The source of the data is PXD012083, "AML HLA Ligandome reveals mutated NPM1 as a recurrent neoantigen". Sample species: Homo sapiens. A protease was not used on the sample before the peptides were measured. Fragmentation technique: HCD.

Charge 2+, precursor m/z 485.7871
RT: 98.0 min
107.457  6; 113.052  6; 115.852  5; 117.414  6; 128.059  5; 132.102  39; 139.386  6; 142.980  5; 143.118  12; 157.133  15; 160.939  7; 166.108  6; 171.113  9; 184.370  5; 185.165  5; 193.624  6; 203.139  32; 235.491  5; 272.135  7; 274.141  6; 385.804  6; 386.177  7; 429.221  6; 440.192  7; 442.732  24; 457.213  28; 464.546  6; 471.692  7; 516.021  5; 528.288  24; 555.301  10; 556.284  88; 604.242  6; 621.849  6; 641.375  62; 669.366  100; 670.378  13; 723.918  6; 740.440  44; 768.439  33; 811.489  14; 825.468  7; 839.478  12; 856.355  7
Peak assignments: 132.102 is y1 | 143.118 is int AV-CO | 171.113 is int AV | 203.139 is y2 | 272.135 is b2 | 386.177 is b3 | 429.221 is a4 | 440.192 is b4-NH3 | 457.213 is b4 | 528.288 is a5 | 556.284 is b5 | 641.375 is a6 | 669.366 is b6 | 740.440 is a7 | 768.439 is b7 | 839.478 is b8
Rank 1: DRNAVIVAL - near certain
Mods: none
Chemical formula: C42H75N13O13
Precursor error: -1.1 ppm
Backbone bonds with an ion: 7 of 8
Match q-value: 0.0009